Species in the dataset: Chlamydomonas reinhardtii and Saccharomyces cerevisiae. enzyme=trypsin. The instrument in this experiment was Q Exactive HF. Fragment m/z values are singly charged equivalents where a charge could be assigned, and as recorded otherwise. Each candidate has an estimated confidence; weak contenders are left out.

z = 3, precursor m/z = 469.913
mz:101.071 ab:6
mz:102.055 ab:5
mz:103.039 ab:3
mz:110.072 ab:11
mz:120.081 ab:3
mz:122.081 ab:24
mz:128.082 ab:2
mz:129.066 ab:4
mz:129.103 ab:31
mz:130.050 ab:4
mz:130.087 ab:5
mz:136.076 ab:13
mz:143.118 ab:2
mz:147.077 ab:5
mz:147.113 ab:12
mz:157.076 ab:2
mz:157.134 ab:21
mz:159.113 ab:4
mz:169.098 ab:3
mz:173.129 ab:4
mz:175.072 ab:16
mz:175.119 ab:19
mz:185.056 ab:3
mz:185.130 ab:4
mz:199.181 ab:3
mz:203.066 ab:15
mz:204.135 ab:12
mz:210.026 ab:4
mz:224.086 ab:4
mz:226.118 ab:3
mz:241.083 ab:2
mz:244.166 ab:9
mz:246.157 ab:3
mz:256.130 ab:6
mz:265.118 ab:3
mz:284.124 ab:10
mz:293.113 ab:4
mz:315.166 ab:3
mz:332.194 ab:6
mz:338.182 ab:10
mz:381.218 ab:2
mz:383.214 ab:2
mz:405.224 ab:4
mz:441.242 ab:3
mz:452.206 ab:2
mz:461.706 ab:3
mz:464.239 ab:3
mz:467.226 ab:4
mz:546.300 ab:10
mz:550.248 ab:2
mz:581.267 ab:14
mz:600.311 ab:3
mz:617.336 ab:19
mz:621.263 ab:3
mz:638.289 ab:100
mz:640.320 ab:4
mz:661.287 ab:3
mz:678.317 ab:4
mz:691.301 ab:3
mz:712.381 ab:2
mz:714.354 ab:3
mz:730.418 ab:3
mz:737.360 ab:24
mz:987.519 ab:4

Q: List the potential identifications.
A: KYEEQIANKER
Confidence: 0.99

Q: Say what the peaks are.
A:
Imm-Q 101.071
Imm-E 102.055
Imm-Y 136.076
y1 175.119
precursor-17(3+) 464.239
y4 546.300
b4 550.248
y5-17 600.311
y5 617.336
y10(2+) 640.320
b5-17 661.287
b5 678.317
y6 730.418
y8 987.519

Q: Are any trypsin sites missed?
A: After K1 and K9; 2 in total.

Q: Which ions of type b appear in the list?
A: b4 and b5.

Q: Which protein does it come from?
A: Intracellular protein transport protein USO1 (USO1, P25386, Saccharomyces cerevisiae), residues 1163 to 1173.

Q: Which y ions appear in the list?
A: y1, y4, y5, y6, y8 and y10.